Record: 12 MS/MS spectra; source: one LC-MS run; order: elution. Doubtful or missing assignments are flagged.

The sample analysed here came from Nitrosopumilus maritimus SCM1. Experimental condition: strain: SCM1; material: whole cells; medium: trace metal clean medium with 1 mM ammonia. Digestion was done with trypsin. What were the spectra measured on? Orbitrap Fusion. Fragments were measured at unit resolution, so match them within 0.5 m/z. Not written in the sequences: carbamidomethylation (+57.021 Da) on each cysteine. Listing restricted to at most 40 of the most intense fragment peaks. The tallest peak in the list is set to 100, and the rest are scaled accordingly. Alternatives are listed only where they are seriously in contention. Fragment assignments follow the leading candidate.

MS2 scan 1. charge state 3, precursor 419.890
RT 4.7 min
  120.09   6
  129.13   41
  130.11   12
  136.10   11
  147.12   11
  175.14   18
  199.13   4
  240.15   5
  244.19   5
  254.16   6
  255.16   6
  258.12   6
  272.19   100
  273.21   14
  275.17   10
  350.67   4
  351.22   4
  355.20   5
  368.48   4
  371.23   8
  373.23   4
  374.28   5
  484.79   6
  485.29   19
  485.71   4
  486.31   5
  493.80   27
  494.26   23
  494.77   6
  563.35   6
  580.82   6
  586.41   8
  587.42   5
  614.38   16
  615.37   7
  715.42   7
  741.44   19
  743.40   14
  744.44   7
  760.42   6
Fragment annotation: 175.14 is y1 +R, 272.19 is y2 +P, 258.12 is y4^2 +KD, 136.10 is b2^2 +RL, 485.29 is b4 +SQ, 614.38 is b5 +E, 743.40 is b6 +E, 493.80 is b8^2 +KD, 254.16 is y2-18, 484.79 is b8-18^2, 129.13 is a1, 615.37 is b5 13C, 744.44 is b6 13C
Interpretation: RLSQEEKDPR (confidence 99%)

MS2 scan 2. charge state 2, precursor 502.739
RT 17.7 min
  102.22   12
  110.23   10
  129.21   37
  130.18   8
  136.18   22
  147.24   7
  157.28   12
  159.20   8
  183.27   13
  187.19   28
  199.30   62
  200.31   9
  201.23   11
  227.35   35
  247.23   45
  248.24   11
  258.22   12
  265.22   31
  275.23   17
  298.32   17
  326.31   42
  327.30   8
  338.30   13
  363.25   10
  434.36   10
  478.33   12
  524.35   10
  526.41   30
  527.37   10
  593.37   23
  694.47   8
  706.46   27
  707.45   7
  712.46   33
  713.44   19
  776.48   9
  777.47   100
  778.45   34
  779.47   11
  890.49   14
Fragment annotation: 326.31 is y3 +HGI, 526.41 is y5 +SI, 712.46 is y7 +GE, 694.47 is y7-18, 275.23 is b2-18, 102.22 is a1, 265.22 is a2, 110.23 is imm. H, 136.18 is imm. Y, 527.37 is y5 13C, 713.44 is y7 13C
Interpretation: EYGESIHGI (confidence 90%)

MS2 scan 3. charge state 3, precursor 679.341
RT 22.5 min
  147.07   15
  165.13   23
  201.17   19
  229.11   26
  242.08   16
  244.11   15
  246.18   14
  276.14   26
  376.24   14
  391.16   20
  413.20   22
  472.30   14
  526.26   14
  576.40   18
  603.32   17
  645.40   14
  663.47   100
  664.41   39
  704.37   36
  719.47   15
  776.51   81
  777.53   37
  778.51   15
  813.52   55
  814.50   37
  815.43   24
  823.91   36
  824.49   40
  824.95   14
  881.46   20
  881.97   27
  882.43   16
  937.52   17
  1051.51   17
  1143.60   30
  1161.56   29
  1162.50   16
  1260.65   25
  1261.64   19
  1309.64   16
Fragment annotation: 147.07 is y1 +K, 376.24 is y3 +QT, 576.40 is y5 +SI, 663.47 is y6 +S, 776.51 is y7 +I, 603.32 is y17^3, 229.11 is b2 +LD, 1161.56 is b11, 1260.65 is b12 +V, 472.30 is y4-17, 645.40 is y6-18, 1143.60 is b11-18, 201.17 is a2, 664.41 is y6 13C, 777.53 is y7 13C, 1162.50 is b11 13C, 1261.64 is b12 13C
Interpretation: LDVDKDASDDSVISSIQTK (confidence 90%)

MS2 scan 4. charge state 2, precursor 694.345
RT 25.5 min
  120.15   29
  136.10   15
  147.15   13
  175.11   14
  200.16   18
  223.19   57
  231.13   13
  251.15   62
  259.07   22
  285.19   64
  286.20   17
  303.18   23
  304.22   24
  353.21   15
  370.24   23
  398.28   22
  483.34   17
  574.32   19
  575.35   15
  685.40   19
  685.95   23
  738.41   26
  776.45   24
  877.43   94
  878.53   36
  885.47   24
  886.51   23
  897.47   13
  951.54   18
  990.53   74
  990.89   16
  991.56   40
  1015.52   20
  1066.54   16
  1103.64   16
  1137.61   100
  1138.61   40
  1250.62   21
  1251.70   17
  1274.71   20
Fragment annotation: 175.11 is y1 +R, 951.54 is y8, 1066.54 is y9 +D, 1137.61 is y10 +A, 1250.62 is y11 +L, 251.15 is b2 +HL, 877.43 is y7-17, 304.22 is b3-18, 223.19 is a2, 685.40 is prec-18^2, 120.15 is imm. F, 878.53 is y7-17 13C, 1138.61 is y10 13C, 1251.70 is y11 13C
Interpretation: HLADGDIVMFNR (confidence 90%)

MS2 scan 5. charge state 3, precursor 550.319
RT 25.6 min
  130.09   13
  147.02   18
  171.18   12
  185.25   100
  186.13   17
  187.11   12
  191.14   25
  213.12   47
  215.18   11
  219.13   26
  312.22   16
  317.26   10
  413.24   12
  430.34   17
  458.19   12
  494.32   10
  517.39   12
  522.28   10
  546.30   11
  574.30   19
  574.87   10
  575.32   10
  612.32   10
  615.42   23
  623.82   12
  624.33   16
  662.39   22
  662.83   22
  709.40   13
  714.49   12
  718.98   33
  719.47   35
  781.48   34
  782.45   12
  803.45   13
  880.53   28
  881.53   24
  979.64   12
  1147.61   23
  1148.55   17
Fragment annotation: 147.02 is y1 +K, 781.48 is y7, 880.53 is y8 +V, 979.64 is y9 +V, 612.32 is y11^2 +DQ, 662.83 is y12^2 +T, 718.98 is y13^2 +I, 213.12 is b2 +IV, 130.09 is y1-17, 185.25 is a2, 782.45 is y7 13C
Interpretation: IVITDQVVGHVNNLK (confidence 99%)

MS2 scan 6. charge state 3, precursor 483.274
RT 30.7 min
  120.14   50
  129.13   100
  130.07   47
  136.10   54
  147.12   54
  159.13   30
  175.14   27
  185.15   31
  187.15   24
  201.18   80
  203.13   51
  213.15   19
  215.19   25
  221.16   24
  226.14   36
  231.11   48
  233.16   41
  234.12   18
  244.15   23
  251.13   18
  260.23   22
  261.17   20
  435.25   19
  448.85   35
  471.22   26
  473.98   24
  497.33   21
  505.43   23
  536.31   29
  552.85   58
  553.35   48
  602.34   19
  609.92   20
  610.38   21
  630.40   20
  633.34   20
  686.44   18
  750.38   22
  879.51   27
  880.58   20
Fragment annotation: 147.12 is y1 +K, 260.23 is y2 +L, 536.31 is y4 +EF, 750.38 is y6 +TL, 879.51 is y7 +E, 552.85 is y9^2 +PK, 231.11 is b2 +TE, 129.13 is y1-18, 213.15 is b2-18, 203.13 is a2, 120.14 is imm. F
Interpretation: TEIPKETLEFLK (confidence 99%)

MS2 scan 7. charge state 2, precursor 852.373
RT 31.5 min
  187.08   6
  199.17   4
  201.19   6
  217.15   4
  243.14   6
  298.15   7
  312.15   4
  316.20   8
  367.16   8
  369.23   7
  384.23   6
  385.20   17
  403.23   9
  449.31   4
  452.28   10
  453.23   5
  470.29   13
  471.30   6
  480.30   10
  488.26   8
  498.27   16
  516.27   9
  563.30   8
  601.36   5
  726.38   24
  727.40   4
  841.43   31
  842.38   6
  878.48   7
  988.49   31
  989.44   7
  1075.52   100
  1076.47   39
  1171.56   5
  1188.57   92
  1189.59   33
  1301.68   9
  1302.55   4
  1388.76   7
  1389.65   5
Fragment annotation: 449.31 is y3 +NCR, 563.30 is y4 +N, 726.38 is y5 +Y, 841.43 is y6 +D, 988.49 is y7 +F, 1075.52 is y8 +S, 1188.57 is y9 +L, 1301.68 is y10 +I, 1388.76 is y11 +S, 187.08 is b2 +EG, 316.20 is b3 +E, 403.23 is b4 +S, 516.27 is b5 +I, 1171.56 is y9-17, 298.15 is b3-18, 385.20 is b4-18, 498.27 is b5-18, 488.26 is a5, 601.36 is a6, 727.40 is y5 13C, 842.38 is y6 13C, 989.44 is y7 13C, 1076.47 is y8 13C, 1189.59 is y9 13C, 1302.55 is y10 13C, 1389.65 is y11 13C
Interpretation: EGESILSFDYNNCR (confidence 99%)

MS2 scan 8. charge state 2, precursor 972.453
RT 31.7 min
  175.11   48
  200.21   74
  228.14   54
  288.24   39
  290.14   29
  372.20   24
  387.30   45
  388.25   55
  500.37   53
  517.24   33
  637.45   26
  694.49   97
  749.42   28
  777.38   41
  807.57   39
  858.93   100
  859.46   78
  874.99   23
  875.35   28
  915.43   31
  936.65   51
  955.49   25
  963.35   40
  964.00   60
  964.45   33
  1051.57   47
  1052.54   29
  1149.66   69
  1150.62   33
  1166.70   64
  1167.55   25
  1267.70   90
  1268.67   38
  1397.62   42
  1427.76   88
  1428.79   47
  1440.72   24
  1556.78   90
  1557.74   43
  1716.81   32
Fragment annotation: 175.11 is y1 +R, 288.24 is y2 +I, 387.30 is y3 +V, 500.37 is y4 +L, 637.45 is y5 +H, 694.49 is y6 +G, 807.57 is y7 +L, 936.65 is y8 +E, 1051.57 is y9 +D, 1166.70 is y10 +D, 1267.70 is y11 +T, 1427.76 is y12 +C, 1556.78 is y13 +E, 1716.81 is y14 +C, 858.93 is y14^2, 915.43 is y15^2 +L, 228.14 is b2 +NL, 388.25 is b3 +C, 517.24 is b4 +E, 875.35 is b7-18, 200.21 is a2, 963.35 is prec-18^2, 1052.54 is y9 13C, 1167.55 is y10 13C, 1268.67 is y11 13C, 1428.79 is y12 13C
Interpretation: NLCECTDDELGHLVIR (confidence 99%)

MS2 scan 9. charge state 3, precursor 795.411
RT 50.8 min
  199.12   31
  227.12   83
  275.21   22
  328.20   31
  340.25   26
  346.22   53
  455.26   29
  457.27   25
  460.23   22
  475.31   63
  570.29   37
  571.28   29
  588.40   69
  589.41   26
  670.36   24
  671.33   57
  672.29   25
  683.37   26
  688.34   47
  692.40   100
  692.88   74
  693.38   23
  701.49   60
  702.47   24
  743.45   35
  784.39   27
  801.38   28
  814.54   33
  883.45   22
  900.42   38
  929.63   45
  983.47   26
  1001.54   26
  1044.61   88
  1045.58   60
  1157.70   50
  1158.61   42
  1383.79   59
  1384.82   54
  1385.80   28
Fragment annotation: 275.21 is y2 +QK, 346.22 is y3 +A, 475.31 is y4 +E, 588.40 is y5 +L, 701.49 is y6 +L, 814.54 is y7 +L, 929.63 is y8 +D, 1044.61 is y9 +D, 1157.70 is y10 +I, 1383.79 is y12 +PE, 692.40 is y12^2, 688.34 is b6, 801.38 is b7 +L, 900.42 is b8 +V, 1001.54 is b9 +T, 328.20 is y3-18, 457.27 is y4-18, 670.36 is b6-18, 784.39 is b7-17, 883.45 is b8-17, 983.47 is b9-18, 683.37 is y12-18^2 or y6-18, 589.41 is y5 13C, 702.47 is y6 13C, 1045.58 is y9 13C, 1158.61 is y10 13C, 1384.82 is y12 13C
Interpretation: IDTENDLVTPEIDDLLLEAQK (confidence 99%)

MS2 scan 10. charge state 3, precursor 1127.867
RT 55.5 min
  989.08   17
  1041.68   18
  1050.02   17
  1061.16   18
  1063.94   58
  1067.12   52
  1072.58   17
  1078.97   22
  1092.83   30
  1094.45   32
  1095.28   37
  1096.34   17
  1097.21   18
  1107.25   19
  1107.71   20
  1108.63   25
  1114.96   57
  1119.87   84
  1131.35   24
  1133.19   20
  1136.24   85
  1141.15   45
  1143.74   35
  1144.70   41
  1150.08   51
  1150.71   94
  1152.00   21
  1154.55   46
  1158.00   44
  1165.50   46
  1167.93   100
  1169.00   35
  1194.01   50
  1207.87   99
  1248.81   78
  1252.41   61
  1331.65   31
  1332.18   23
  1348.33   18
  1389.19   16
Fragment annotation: 1107.71 is y10, 1063.94 is y19^2, 1143.74 is y20^2 +C
Interpretation: ELSEFDPDYCIIHLDQDIAPGGYGWVFPK (confidence 60%)

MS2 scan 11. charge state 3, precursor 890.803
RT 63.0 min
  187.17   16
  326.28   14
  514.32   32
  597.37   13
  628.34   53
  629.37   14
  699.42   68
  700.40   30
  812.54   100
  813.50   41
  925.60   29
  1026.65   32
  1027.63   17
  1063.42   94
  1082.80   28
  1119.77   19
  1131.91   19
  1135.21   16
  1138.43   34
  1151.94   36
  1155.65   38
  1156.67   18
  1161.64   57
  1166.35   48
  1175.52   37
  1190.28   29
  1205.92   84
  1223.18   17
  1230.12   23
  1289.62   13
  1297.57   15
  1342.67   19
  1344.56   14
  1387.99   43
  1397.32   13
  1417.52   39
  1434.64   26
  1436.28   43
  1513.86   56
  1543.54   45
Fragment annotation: 514.32 is y4, 628.34 is y5 +N, 699.42 is y6 +A, 812.54 is y7 +I, 925.60 is y8 +I, 1026.65 is y9 +T, 1155.65 is y10 +E, 1063.42 is b10, 1289.62 is b12 +PE, 1119.77 is y20-18^2, 597.37 is b6-18, 187.17 is a2, 629.37 is y5 13C, 700.40 is y6 13C, 813.50 is y7 13C, 1027.63 is y9 13C, 1156.67 is y10 13C
Interpretation: TLAESIMTESPELIETIIANPEIR (confidence 90%)

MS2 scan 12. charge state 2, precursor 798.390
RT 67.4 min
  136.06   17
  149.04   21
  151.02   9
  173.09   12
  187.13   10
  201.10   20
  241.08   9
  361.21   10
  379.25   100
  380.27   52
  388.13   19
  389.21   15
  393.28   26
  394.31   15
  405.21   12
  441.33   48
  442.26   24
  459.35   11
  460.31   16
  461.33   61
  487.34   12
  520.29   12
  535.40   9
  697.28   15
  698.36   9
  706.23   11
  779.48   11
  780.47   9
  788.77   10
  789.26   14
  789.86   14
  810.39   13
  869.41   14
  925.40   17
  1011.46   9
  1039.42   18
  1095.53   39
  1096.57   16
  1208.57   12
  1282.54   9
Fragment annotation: 361.21 is y3 +GER, 697.28 is y6 +AQH, 810.39 is y7 +L, 925.40 is y8 +D, 1095.53 is y10 +GL, 1208.57 is y11 +I, 388.13 is b3 +EEE, 241.08 is b2-18, 789.26 is prec-18^2, 698.36 is y6 13C, 1096.57 is y10 13C
Interpretation: EEEIGLDLAQHGER (confidence 90%)